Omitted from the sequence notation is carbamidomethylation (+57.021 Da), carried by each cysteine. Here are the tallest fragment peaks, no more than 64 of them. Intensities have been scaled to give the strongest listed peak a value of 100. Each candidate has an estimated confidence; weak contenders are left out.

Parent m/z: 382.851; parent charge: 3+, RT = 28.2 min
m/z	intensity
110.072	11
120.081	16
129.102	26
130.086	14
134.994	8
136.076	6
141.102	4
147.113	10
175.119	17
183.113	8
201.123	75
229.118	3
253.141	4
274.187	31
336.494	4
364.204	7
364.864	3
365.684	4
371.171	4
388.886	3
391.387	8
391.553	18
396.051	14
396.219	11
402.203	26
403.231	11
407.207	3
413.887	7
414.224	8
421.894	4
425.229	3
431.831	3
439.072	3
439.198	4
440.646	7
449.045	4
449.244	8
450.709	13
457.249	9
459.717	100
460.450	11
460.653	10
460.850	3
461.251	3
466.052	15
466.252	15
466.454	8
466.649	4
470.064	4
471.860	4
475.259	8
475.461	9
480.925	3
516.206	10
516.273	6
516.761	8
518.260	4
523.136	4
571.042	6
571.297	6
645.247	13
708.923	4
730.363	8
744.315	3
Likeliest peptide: DLDREDEVR, probability 0.99
Mods: none
Intensity explained: 42%
Bonds covered: 6 of 8
Protein's organism: Homo sapiens
Neutral mass: 1145.531 Da
Annotation: y1+ at 175.119 | y2+ at 274.187 | y3+ at 403.231 | y4+ at 518.260 | y6++ at 402.203 | y7++ at 459.717 | b2+ at 229.118 | b6+ at 744.315 | y7-H2O++ at 450.709 | a2+ at 201.123 | DRED internal at 516.206

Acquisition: The sample originates from Homo sapiens. Precursor fragmentation: HCD.